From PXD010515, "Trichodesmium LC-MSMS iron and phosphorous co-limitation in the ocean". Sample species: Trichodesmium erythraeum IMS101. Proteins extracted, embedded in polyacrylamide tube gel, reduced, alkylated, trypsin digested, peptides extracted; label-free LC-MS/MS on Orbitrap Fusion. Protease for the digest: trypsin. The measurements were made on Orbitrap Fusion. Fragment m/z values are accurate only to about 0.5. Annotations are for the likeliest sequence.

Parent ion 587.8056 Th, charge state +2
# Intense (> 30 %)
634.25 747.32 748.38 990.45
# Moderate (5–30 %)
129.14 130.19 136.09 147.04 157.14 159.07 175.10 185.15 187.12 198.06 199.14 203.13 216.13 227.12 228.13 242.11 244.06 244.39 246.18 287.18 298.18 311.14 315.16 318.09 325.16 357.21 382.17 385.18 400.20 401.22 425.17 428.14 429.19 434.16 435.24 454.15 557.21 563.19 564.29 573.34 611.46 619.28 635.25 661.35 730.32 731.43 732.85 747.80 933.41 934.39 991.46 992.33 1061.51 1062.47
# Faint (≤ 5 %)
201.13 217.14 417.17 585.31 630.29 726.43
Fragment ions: {"y1 +R": 175.10, "y3 +VC[Carbamidomethyl]": 434.16, "y4 +E": 563.19, "y5 +A": 634.25, "y6 +L": 747.32, "y7 +W": 933.41, "y8 +G": 990.45, "y9 +A": 1061.51, "b2 +LA": 185.15, "b3 +G": 242.11, "b4 +W": 428.14, "y3-17": 417.17, "y6-17": 730.32, "a2": 157.14, "a4": 400.20, "y2-17 or y5^2": 318.09, "W immonium": 159.07, "y3+i": 435.24, "y4+i": 564.29, "y5+i": 635.25, "y7+i": 934.39, "y8+i": 991.46, "y9+i": 1062.47}
Proposed peptide: LAGWLAEVC[Carbamidomethyl]R
Est. probability: 99%
Lower-ranked matches: n/a
Modified residues: carbamidomethylation on C9 | Molecular formula: C52H83N15O14S | Precursor error: +0.2 ppm | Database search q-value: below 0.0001 | Organism: Trichodesmium erythraeum | Neutral mass: 1173.597 Da | Stretches of unproven order: V8-C9